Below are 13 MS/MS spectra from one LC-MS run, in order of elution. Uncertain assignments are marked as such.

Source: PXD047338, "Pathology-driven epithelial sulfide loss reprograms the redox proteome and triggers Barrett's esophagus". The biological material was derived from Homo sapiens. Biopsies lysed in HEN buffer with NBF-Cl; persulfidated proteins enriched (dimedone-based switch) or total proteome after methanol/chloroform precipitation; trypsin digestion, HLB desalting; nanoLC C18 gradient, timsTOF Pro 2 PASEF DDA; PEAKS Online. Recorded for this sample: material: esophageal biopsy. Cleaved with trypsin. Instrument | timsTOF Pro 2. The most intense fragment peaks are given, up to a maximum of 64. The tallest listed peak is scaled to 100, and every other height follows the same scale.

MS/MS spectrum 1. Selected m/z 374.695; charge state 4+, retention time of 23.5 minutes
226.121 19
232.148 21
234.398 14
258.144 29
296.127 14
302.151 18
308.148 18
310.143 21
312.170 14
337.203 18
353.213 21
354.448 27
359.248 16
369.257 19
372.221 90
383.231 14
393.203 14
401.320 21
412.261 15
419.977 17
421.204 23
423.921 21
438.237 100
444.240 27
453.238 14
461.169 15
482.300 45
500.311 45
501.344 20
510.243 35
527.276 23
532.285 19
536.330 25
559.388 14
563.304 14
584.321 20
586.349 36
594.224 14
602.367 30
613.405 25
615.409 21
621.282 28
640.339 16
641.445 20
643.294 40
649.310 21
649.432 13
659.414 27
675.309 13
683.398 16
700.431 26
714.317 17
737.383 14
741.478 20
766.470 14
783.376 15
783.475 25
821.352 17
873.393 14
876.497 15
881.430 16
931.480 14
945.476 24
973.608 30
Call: FKM(ox)PEM(ox)SIKPQK
Match probability: 90%
Competing matches: none close
Theoretical neutral mass: 1494.7575 Da
Source protein: Neuroblast differentiation-associated protein AHNAK (AHNAK, Q09666)
Ions assigned: 258.144: y2-NH3 | 372.221: y3 | 500.311: y4 | 613.405: y5 | 649.310: b5 | 683.398: y6-NH3 | 700.431: y6

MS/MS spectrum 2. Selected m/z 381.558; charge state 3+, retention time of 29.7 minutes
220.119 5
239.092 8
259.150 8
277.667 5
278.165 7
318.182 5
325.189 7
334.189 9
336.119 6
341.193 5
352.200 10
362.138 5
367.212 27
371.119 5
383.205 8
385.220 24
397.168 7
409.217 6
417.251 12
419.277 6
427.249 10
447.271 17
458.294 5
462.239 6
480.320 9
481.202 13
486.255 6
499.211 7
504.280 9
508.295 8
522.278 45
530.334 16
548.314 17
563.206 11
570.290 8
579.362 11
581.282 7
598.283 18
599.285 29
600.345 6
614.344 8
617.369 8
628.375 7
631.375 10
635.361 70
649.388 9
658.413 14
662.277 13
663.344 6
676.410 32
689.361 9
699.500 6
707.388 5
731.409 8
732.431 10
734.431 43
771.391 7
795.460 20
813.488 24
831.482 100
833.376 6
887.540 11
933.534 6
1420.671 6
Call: IPTPVIHTKH
Match probability: 99%
Competing matches: none close
Theoretical neutral mass: 1141.6608 Da
Source protein: Creatine kinase U-type, mitochondrial (CKMT1A, P12532)
Ions assigned: 318.182: y5^2 | 334.189: internal IHT-H2O | 352.200: internal IHT | 367.212: y3-H2O | 385.220: y3 | 447.271: internal PVIH | 522.278: y4 | 635.361: y5 | 676.410: internal PVIHTK | 734.431: y6 | 831.482: y7

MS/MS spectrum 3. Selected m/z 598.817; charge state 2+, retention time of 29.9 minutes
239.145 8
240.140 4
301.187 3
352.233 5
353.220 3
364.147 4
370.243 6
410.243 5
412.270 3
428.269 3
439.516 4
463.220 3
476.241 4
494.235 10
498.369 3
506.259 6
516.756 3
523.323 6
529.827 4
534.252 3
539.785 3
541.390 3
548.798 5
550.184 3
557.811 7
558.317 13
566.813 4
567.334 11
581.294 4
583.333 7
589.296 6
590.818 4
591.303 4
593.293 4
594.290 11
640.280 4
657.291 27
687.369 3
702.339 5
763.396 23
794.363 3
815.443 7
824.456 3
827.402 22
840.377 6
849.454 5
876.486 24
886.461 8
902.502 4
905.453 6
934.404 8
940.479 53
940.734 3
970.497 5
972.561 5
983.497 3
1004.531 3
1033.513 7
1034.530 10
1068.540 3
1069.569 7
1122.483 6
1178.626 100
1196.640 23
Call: QKLGIYEAM(ox)K
Match probability: 90%
Competing matches: none close
Theoretical neutral mass: 1195.6271 Da
Source protein: Desmoplakin (DSP, P15924)
Ions assigned: 301.187: y3-CH4SO | 352.233: b3-H2O | 353.220: b3-NH3 | 364.147: internal YEA | 370.243: b3 | 410.243: b4-NH3 | 463.220: internal GIYE | 494.235: y4 | 516.756: b9-H2O^2 | 523.323: b5-NH3 | 593.293: y5-CH4SO | 657.291: y5 | 763.396: y7-CH4SO | 815.443: b7-NH3 | 827.402: y7 | 876.486: y8-CH4SO | 886.461: b8-NH3 | 940.479: y8 | 1033.513: b9-NH3 | 1196.640: p

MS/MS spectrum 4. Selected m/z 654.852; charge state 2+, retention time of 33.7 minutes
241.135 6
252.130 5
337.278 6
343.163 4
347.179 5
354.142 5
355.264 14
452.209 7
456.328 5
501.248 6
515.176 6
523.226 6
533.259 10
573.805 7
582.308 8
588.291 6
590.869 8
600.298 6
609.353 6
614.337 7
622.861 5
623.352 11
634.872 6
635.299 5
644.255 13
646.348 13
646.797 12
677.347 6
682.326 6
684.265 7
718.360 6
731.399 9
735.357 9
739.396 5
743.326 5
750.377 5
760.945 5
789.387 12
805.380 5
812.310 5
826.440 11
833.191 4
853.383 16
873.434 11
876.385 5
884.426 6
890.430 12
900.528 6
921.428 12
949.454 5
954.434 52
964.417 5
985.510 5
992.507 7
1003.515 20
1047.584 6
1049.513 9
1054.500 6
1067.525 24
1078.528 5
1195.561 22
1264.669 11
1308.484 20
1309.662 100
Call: LKITGNM(ox)GLAM(ox)K
Match probability: 90%
Competing matches: none close
Theoretical neutral mass: 1307.6941 Da
Source protein: Sterol carrier protein 2 (SCP2, P22307)
Ions assigned: 355.264: b3 | 646.348: p-NH3^2 | 682.326: y6 | 789.387: y8-CH4SO | 853.383: y8 | 890.430: y9-CH4SO | 954.434: y9 | 1003.515: y10-CH4SO | 1049.513: y10-H2O | 1067.525: y10

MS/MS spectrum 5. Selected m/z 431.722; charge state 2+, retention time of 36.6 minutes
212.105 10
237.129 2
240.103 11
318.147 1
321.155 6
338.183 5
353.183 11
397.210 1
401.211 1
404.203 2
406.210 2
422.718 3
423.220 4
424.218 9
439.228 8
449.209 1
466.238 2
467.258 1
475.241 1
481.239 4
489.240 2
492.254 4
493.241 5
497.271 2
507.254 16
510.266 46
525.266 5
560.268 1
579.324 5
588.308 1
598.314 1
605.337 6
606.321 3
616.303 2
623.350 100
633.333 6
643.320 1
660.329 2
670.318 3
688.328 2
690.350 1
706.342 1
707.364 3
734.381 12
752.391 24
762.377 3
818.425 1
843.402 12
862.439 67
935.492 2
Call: ASPPATYR
Match probability: 95%
Competing matches: none close
Theoretical neutral mass: 861.4345 Da
Source protein: Contactin-2 (CNTN2, Q02246)
Ions assigned: 321.155: y2-NH3 | 338.183: y2 | 353.183: b4 | 406.210: b5-H2O | 422.718: p-H2O^2 | 424.218: b5 | 439.228: y3 | 492.254: y4-H2O | 493.241: y4-NH3 | 497.271: a6 | 507.254: b6-H2O | 510.266: y4 | 525.266: b6 | 660.329: a7 | 670.318: b7-H2O | 688.328: b7 | 862.439: p

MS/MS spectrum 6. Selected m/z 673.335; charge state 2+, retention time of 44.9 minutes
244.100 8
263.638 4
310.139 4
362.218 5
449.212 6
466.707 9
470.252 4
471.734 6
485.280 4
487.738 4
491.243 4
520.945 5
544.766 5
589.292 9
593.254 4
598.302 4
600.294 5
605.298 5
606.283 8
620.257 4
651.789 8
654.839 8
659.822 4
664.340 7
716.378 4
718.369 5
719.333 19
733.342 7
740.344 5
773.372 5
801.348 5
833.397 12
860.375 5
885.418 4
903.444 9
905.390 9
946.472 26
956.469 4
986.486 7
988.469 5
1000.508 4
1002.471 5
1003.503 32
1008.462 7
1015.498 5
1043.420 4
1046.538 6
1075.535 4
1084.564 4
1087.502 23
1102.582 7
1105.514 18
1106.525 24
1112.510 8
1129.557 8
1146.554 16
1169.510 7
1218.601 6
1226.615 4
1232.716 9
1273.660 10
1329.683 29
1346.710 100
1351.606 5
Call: ENVGLDINENTK
Match probability: 99%
Competing matches: none close
Theoretical neutral mass: 1344.6521 Da
Source protein: DENN domain-containing protein 2C (DENND2C, Q68D51)
Ions assigned: 491.243: y4 | 600.294: y11-NH3^2 | 718.369: y6 | 833.397: y7 | 946.472: y8 | 986.486: y9-NH3 | 1003.503: y9 | 1084.564: y10-H2O | 1102.582: y10

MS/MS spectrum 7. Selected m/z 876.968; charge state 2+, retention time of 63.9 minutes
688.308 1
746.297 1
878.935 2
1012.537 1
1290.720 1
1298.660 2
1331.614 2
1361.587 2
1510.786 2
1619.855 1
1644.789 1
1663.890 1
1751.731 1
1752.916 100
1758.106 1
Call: IEPDRAQADEVLQLR
Match probability: 60%
Competing matches: none close
Ions assigned: 1510.786: y13 | 1752.916: p

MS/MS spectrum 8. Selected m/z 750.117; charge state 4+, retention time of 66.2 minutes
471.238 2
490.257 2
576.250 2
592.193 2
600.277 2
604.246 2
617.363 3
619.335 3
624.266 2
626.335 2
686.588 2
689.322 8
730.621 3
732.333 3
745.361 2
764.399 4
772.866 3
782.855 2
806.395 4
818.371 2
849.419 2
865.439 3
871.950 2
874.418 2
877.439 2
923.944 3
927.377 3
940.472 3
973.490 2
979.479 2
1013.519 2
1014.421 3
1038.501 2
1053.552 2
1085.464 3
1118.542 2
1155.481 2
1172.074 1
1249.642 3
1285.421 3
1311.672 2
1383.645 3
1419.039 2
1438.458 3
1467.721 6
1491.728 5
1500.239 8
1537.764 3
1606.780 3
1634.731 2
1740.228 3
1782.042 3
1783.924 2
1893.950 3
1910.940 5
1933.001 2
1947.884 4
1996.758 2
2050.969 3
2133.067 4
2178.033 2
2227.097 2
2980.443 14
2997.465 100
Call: KDGQM(ox)LPGEDEPLHALVTANTM(ox)ENVKK
Match probability: 90%
Competing matches: none close
Theoretical neutral mass: 2996.4583 Da
Source protein: Splicing factor 1 (SF1, Q15637)
Ions assigned: 490.257: y8^2 | 576.250: b5 | 617.363: y5 | 689.322: b6 | 745.361: b21^3 | 764.399: y6 | 865.439: y7 | 874.418: b16^2 | 923.944: b17^2 | 979.479: y8 | 1013.519: y18^2 | 1634.731: b15 | 1893.950: y17-NH3 | 2133.067: b20 | 2997.465: p
Probable co-eluting peptide: GQTEGKIPELLASGM(ox)VDNM(ox)TK, charge 3, m/z 751.03; its peaks: 624.266: y5 | 940.472: b9 | 1014.421: y9 | 1053.552: b10 | 1085.464: y10

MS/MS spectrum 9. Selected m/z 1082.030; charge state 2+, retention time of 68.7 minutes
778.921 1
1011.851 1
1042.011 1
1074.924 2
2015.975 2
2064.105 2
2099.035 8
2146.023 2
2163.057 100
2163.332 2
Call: SGDLGDM(ox)EPLKGTTPLM(ox)QKI
Match probability: 60%
Competing matches: none close
Ions assigned: 2163.057: p

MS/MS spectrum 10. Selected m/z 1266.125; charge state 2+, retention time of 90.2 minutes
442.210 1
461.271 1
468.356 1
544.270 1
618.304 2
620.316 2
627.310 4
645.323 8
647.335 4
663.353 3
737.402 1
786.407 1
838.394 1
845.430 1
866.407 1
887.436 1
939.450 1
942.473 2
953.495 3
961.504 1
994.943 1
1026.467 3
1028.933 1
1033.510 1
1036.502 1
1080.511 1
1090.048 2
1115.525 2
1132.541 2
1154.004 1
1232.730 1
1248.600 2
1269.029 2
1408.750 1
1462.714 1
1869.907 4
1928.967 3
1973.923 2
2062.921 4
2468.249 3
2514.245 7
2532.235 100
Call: EFIATTPSITTETISTTM(ox)ENSLK
Match probability: 60%
Competing matches: none close
Ions assigned: 461.271: y4 | 544.270: b5-H2O | 645.323: b6-H2O | 838.394: y7 | 939.450: y8 | 1026.467: y9

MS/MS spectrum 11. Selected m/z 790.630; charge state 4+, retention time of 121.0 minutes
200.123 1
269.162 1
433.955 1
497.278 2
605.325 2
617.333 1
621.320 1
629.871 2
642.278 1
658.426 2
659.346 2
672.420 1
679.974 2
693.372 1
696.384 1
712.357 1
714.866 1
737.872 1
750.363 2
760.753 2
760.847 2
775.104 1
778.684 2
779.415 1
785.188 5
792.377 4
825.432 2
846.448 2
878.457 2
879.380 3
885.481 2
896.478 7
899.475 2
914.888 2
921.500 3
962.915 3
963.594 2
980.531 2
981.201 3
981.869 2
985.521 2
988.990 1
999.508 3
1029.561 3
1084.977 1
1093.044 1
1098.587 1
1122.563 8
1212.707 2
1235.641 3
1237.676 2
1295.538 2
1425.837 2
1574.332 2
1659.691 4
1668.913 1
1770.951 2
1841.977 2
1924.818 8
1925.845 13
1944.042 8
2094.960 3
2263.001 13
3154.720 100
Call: FRFNFLAPELPAVSEFSTSETM(ox)GHSADR
Match probability: 60%
Competing matches: none close
Ions assigned: 642.278: y18^3 | 679.974: y19^3 | 693.372: b12-H2O^2 | 712.357: b5 | 825.432: b6 | 878.457: b7-H2O | 896.478: b7 | 962.915: y18^2 | 1122.563: b9 | 1235.641: b10 | 1924.818: y18

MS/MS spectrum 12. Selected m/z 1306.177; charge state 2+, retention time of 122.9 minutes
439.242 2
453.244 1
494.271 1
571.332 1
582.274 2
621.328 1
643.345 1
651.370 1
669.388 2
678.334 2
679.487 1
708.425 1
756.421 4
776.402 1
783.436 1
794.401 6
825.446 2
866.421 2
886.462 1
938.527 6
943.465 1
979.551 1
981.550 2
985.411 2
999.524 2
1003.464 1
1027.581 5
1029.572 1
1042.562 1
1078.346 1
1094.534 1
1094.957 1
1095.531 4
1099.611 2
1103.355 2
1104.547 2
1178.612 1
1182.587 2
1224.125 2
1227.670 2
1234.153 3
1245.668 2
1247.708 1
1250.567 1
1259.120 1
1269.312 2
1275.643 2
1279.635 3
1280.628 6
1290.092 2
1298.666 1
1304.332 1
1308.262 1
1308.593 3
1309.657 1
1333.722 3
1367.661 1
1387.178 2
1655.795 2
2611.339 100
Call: GGGSVVIVSSIAAFSPSPGFSPYNVSK
Match probability: 90%
Competing matches: none close
Theoretical neutral mass: 2610.3330 Da
Ions assigned: 651.370: b8-H2O | 669.388: b8 | 756.421: b9 | 776.402: y7-H2O | 794.401: y7 | 825.446: b10-H2O | 938.527: b11-H2O | 1027.581: b12 | 1095.531: y10 | 1182.587: y11 | 1227.670: b14-H2O | 1245.668: b14 | 1279.635: y12 | 1655.795: y16 | 2611.339: p

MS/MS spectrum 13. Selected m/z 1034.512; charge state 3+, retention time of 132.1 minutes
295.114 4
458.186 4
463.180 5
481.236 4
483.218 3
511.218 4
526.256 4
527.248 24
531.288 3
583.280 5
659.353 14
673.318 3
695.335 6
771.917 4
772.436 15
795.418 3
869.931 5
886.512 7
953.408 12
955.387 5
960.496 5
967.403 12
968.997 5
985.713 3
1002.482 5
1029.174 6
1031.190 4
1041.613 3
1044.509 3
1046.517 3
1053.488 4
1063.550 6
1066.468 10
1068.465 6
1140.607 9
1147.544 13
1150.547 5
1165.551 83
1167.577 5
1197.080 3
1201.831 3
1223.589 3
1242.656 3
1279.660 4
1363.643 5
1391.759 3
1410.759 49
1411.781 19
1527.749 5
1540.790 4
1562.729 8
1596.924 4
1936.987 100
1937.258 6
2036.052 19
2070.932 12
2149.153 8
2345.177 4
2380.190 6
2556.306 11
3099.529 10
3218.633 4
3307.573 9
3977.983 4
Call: VM(ox)SEM(ox)LTELVPTQAEPADLELLQELNR
Match probability: 90%
Competing matches: none close
Theoretical neutral mass: 3100.5308 Da
Source protein: Target of Myb1 membrane trafficking protein (TOM1, O60784)
Ions assigned: 463.180: b4 | 527.248: internal PTQAE | 531.288: y4 | 659.353: y5 | 772.436: y6 | 953.408: b8 | 960.496: y17-NH3^2 | 968.997: y17^2 | 1002.482: b9-CH4SO | 1066.468: b9 | 1147.544: b10-H2O | 1165.551: b10 | 1242.656: y10 | 1363.643: b12 | 1410.759: y12 | 1562.729: b14 | 1936.987: y17 | 2036.052: y18 | 2070.932: b19-NH3 | 2149.153: y19